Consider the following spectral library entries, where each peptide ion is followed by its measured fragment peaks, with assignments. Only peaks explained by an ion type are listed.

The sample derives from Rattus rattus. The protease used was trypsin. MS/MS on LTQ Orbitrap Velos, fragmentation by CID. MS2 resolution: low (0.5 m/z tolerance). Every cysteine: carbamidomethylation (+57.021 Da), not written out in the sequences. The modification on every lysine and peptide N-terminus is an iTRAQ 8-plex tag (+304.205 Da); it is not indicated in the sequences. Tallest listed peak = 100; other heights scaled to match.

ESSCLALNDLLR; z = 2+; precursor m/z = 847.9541
#1 401.39 = 46 "y3"
#2 434.33 = 52 "b1"
#3 521.31 = 11 "b2"
#4 630.43 = 17 "y5"
#5 743.56 = 29 "y6"
#6 750.34 = 9 "b4-H2O"
#7 768.43 = 21 "b4"
#8 814.62 = 46 "y7"
#9 815.63 = 18 "y7 13C"
#10 881.61 = 24 "b5"
#11 927.70 = 23 "y8"
#12 928.68 = 9 "y8 13C"
#13 952.61 = 46 "b6"
#14 953.55 = 14 "b6 13C"
#15 1065.61 = 18 "b7"
#16 1066.74 = 9 "b7 13C"
#17 1087.74 = 20 "y9"
#18 1088.67 = 14 "y9 13C"
#19 1174.66 = 31 "y10"
#20 1175.69 = 16 "y10 13C"
#21 1261.66 = 92 "y11"
#22 1262.67 = 59 "y11 13C"
#23 1294.65 = 47 "b9"
#24 1295.64 = 28 "b9 13C"
#25 1390.74 = 100 "b10-NH3"
#26 1391.71 = 63 "b10-NH3 13C"
#27 1520.82 = 11 "b11"
Chance of being right: 99%